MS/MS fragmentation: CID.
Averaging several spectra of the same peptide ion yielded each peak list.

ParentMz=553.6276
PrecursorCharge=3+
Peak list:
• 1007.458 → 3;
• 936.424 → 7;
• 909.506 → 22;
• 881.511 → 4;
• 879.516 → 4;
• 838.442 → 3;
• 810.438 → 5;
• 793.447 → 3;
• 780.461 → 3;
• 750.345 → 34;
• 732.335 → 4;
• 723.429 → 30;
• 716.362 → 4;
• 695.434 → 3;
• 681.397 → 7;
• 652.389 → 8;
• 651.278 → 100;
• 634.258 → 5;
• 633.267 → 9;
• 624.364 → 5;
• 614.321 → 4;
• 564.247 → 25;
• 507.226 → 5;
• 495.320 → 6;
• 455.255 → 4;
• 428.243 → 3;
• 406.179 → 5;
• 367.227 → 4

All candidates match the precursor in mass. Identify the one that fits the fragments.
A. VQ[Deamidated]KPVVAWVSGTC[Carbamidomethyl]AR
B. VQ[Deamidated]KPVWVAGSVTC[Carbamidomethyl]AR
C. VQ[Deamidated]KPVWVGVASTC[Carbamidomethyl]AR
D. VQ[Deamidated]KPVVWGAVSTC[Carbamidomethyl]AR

Candidate A.

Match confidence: secure, 99%
Interpreted peaks: internal PVVA at 367.227, y3 at 406.179, b8^2+ at 455.255, y4 at 507.226, y5 at 564.247, y6-18 at 633.267, y6 at 651.278, b6 at 652.389, a7 at 695.434, b7 at 723.429, y7-18 at 732.335, y7 at 750.345, a8 at 881.511, b8 at 909.506, y8 at 936.424, y9 at 1007.458